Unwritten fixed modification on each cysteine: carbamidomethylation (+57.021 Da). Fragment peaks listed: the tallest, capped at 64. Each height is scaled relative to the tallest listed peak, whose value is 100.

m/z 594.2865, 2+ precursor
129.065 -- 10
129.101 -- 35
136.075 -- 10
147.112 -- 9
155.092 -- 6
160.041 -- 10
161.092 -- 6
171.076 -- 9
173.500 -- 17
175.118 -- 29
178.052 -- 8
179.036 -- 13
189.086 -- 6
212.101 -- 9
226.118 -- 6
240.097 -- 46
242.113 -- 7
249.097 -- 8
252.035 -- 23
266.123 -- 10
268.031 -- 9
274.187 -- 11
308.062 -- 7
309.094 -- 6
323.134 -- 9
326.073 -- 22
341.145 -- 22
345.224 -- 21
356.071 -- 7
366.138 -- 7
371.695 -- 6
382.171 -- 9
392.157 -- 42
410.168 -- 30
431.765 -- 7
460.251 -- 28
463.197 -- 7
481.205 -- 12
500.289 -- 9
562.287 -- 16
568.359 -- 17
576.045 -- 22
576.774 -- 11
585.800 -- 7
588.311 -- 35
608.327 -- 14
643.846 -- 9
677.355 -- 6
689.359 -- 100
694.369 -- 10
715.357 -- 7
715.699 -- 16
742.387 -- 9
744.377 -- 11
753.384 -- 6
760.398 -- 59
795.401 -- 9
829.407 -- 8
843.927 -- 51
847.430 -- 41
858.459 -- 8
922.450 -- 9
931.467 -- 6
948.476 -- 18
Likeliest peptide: [-17.0265]-QQTSATQDAVR
P(correct): 99%
Also possible: -
PTMs: cyclisation to pyroglutamate on the N-terminus
Formula: C47H78N16O20
Mass error: +0.5 ppm
Bond coverage: 9 of 10
Protein match: Lysosomal alpha-mannosidase (Man2b1, O09159)
Residues: 130-140
Taxon: Mus musculus
Neutral mass: 1186.558 Da
Order taken from the database: Q1-Q2
Marked peaks:
  161.092 int(TS-CO)
  171.076 int(TS-H2O)
  175.118 y1
  189.086 int(TS)
  212.101 a2
  240.097 b2
  274.187 y2
  323.134 b3-H2O
  341.145 b3
  345.224 y3
  371.695 y7-H2O++
  410.168 b4-H2O
  460.251 y4
  481.205 b5-H2O
  588.311 y5
  689.359 y6
  742.387 y7-H2O
  760.398 y7
  829.407 y8-H2O
  847.430 y8
  948.476 y9

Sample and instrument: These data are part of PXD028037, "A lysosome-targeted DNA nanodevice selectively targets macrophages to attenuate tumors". Species of origin: Mus musculus. The study asks why tumor-associated macrophages cross-present antigens poorly, linking this to hyperactive lysosomal cysteine protease activity, and tests a lysosome-targeted DNA nanodevice (E64-DNA) that inhibits these proteases in mouse tumor models. Proteomics compared whole-cell lysates of M1 and M2 bone marrow-derived macrophages and sorted M1-like and M2-like tumor-associated macrophages. The proteins had been digested by trypsin. Tandem mass spectra were obtained on Orbitrap Fusion Lumos by means of HCD fragmentation.